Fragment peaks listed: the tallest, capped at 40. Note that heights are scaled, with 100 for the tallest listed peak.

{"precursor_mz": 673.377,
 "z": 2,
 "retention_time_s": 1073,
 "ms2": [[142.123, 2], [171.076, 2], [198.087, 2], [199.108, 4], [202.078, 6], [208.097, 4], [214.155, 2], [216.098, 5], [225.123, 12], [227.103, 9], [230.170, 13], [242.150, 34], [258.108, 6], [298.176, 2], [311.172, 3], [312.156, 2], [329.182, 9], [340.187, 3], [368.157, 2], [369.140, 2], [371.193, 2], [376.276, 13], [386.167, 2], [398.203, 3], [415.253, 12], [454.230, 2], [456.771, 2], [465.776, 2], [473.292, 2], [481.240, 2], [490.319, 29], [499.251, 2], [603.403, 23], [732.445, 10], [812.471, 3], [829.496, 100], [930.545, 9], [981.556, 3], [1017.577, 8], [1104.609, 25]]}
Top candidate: LQSSTPEINK[+229.1629] - 0.99
Modifications: a TMT 6/10/11-plex tag on K10 | Theoretical neutral mass: 1344.7452 Da | Matched intensity: 90% | Backbone bonds with an ion: 8 of 9 | Observed mass: 1344.739 Da | Order not shown by the fragments: L1-Q2
Annotation: internal QS-H2O (198.087), internal TP (199.108), a2 (214.155), internal QS (216.098), b2-NH3 (225.123), internal PE (227.103), cleaved tag (230.170), b2 (242.150), b3-H2O (311.172), b3-NH3 (312.156), b3 (329.182), internal PEI (340.187), y1 (376.276), b4-H2O (398.203), y5 2+ (415.253), internal PEIN (454.230), y6-H2O 2+ (456.771), y6 2+ (465.776), y2-NH3 (473.292), y2 (490.319), b5-H2O (499.251), y3 (603.403), y4 (732.445), y5-NH3 (812.471), y5 (829.496), y6 (930.545), y7 (1017.577), y8 (1104.609)

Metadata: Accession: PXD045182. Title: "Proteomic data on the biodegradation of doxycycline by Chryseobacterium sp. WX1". Taxonomy: Chryseobacterium sp. P567. Experimental condition: strain: WX1; material: cells; time: 24 h; medium: doxycycline degradation medium. Enzyme: trypsin. Note that the data were acquired on Orbitrap Exploris 480 with HCD fragmentation.